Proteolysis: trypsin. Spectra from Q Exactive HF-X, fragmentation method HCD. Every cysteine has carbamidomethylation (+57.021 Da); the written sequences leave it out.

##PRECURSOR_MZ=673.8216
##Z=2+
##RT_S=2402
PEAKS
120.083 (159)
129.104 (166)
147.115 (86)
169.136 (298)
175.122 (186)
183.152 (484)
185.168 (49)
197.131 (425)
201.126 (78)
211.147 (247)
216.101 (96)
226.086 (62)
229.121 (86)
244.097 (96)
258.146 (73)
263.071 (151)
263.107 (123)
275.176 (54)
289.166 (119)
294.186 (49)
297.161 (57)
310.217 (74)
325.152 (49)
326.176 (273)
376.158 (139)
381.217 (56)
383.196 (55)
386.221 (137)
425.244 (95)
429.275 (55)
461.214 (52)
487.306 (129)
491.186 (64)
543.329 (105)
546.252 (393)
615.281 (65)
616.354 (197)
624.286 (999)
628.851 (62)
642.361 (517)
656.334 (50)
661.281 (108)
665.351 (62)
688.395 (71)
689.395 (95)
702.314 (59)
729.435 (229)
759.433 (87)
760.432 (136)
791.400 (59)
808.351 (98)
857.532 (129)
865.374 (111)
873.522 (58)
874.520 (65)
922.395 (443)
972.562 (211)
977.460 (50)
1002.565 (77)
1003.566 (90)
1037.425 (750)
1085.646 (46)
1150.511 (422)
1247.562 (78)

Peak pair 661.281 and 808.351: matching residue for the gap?
Gap of 147.070 observed, consistent with residue mass 147.068 for phenylalanine (F).

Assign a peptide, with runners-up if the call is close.
VPLDGGFDCPNR - 0.99

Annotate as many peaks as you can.
120.083 is imm. F; 169.136 is a2; 175.122 is y1; 183.152 is internal PL-CO; 197.131 is b2; 201.126 is internal LD-CO; 211.147 is internal PL; 229.121 is internal LD; 263.107 is internal FD; 289.166 is y2; 310.217 is b3; 326.176 is internal PLD; 383.196 is internal PLDG; 386.221 is y3; 425.244 is b4; 546.252 is y4; 615.281 is y11-H2O++; 624.286 is y11++; 661.281 is y5; 808.351 is y6; 865.374 is y7; 922.395 is y8; 1037.425 is y9; 1150.511 is y10; 1247.562 is y11

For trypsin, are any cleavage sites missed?
Zero.

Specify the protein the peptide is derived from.
TIGR01212 family radical SAM protein (MX635_13470, A0AAW8RD70, Carnobacterium divergens), residues 32 to 43 (not unique: other genes encoding it, 2).